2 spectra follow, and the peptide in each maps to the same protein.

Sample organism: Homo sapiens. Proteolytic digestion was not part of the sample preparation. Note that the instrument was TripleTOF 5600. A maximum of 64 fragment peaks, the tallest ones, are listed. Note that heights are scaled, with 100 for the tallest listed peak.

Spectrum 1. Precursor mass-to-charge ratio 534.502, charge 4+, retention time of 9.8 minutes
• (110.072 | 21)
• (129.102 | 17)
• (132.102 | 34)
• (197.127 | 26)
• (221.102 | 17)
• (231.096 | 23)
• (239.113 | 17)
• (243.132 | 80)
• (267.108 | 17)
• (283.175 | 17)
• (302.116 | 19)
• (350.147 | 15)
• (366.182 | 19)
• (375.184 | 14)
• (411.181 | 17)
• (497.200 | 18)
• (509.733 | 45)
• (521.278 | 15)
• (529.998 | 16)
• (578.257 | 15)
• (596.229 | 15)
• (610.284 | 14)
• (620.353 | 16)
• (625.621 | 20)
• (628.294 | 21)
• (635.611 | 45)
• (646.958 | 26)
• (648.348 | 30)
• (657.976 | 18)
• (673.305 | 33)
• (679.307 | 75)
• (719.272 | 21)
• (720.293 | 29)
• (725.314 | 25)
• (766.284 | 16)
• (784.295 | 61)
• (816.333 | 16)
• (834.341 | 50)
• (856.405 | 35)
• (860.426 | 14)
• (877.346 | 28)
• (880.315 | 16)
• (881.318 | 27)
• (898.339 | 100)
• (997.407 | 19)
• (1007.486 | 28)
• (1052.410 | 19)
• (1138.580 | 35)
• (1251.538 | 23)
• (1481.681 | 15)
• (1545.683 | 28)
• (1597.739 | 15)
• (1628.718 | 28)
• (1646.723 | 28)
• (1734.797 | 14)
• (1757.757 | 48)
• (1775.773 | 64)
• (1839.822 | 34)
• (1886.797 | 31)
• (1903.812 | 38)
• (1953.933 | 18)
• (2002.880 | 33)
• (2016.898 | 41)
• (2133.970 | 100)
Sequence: VPGM(+15.99)HTEDNPGKVEHTEEL
Assignment confidence: 0.98
Close rivals: nothing close
Peaks accounted for:
  132.102 y1
  628.294 y5
  856.405 y7
  1138.580 y10
  1597.739 y14
  1734.797 y15
  646.958 y17(3+)
  679.307 y18(3+)
  509.733 y18(4+)
  197.127 b2
  997.407 b9
  625.621 b17(3+)
  243.132 y2-18
  610.284 y5-18
  529.998 prec-18(4+)
  283.175 internal PGK
  302.116 internal PGM(+15.99)
  497.200 internal EHTE
  648.348 internal PGKVEH
  110.072 H immonium

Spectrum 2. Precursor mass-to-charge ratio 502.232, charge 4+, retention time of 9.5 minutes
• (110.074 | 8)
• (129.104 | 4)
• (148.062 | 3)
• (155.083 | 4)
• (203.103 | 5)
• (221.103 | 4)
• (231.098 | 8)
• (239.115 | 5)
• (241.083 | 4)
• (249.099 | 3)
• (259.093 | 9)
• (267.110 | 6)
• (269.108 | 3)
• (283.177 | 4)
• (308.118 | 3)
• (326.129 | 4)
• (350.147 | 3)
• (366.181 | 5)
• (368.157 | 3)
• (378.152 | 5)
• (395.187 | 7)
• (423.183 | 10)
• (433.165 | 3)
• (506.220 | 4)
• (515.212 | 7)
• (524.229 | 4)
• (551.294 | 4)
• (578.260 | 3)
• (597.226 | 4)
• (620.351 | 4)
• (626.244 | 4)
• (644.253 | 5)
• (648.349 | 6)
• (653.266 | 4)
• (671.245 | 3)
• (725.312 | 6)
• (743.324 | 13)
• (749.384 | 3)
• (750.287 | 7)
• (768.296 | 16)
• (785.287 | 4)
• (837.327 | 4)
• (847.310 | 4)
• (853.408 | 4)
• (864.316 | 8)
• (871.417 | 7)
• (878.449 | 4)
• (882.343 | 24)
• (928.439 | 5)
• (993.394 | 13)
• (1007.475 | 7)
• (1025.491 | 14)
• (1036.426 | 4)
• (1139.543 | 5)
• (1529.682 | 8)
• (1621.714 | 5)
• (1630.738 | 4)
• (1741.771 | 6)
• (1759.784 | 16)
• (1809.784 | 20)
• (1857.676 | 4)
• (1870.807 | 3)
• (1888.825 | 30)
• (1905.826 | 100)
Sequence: VPGMHTEDNPGKVEHTEE
Assignment confidence: 0.99
Close rivals: nothing close
Peaks accounted for:
  148.062 y1
  378.152 y3
  515.212 y4
  644.253 y5
  743.324 y6
  871.417 y7
  928.439 y8
  1025.491 y9
  1139.543 y10
  1621.714 y14
  1809.784 y16
  259.093 y2-18
  626.244 y5-18
  725.312 y6-18
  853.408 y7-18
  1007.475 y9-18
  1888.825 y17-18
  283.177 internal PGK
  326.129 internal GMH
  350.147 internal HTE-18
  366.181 internal VEH
  368.157 internal HTE
  423.183 internal PGMH
  524.229 internal PGMHT
  648.349 internal PGKVEH
  110.074 H immonium

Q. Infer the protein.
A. Interferon gamma receptor 1 (IFNGR1, P15260).

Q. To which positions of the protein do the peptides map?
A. VPGMHTEDNPGKVEHTEE (331-348), VPGMHTEDNPGKVEHTEEL (331-349).

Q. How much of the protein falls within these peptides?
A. 19 of 489 amino acid residues (4%).